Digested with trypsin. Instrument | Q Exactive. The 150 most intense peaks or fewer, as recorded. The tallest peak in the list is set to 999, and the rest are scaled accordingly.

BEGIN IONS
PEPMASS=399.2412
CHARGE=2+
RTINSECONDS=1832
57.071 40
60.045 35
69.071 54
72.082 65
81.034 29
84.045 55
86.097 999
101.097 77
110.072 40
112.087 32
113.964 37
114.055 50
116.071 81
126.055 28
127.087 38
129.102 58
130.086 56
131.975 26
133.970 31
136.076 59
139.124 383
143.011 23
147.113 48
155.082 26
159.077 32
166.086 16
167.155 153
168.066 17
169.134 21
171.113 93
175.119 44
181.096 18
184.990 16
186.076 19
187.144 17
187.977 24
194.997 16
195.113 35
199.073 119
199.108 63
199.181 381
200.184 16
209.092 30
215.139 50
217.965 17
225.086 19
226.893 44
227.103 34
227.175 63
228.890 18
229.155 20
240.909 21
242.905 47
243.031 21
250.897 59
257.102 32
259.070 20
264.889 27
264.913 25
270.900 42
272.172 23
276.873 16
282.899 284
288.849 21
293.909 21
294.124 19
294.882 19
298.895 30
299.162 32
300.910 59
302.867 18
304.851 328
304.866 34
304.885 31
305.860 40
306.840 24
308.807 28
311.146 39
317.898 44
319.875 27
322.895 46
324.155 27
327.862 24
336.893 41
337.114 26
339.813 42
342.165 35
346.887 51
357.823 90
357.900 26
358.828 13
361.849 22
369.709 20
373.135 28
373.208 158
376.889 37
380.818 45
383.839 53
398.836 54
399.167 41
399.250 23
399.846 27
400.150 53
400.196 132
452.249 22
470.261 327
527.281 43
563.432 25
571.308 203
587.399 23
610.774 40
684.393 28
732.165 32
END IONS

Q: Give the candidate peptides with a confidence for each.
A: IITPPEK
Certainty: very strong
Lower-ranked matches: none found

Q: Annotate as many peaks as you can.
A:
84.045  imm(E-H2O)
86.097  imm(L/I)
129.102  y(1)-H2O
130.086  y(1)-NH3
147.113  y(1)
199.181  a(2)
200.184  a(2) isotope
227.175  b(2)
324.155  int PPE
373.208  y(3)
452.249  y(4)-H2O
470.261  y(4)
571.308  y(5)
684.393  y(6)

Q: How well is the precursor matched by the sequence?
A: Calc. m/z 399.2420, error -2.0 ppm.

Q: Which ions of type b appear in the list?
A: b2.